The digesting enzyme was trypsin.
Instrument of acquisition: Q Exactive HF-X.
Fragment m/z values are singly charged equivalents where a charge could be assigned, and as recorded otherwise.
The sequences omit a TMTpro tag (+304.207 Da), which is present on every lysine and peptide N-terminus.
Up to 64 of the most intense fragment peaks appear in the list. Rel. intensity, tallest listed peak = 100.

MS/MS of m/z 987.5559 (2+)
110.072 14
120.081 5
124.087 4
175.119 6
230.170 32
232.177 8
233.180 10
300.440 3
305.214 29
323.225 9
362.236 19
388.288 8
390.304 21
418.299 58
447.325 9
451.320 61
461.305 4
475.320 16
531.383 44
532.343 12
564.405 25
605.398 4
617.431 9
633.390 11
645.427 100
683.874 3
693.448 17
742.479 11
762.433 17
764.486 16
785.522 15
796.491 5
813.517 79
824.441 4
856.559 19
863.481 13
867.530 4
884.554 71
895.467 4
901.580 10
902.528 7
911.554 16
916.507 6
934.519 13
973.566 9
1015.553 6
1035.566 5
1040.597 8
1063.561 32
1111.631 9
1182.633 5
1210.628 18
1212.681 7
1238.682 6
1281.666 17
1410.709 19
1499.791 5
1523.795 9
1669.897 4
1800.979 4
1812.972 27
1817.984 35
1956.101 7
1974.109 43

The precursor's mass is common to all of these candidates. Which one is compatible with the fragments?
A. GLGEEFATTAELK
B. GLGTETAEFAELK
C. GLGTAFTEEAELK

(B)

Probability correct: 0.99
Peak assignments:
imm(F)	120.081
cleaved tag	305.214
b_1	362.236
a_2	447.325
y_1	451.320
b_2	475.320
b_3	532.343
y_2	564.405
a_4	605.398
b_4	633.390
y_3	693.448
b_5	762.433
y_4	764.486
b_6	863.481
y_5	911.554
b_7-H2O	916.507
b_7	934.519
a_8	1035.566
y_6	1040.597
b_8	1063.561
y_7	1111.631
a_9	1182.633
b_9	1210.628
y_8	1212.681
b_10	1281.666
b_11	1410.709
y_11	1499.791
b_12	1523.795
precursor	1974.109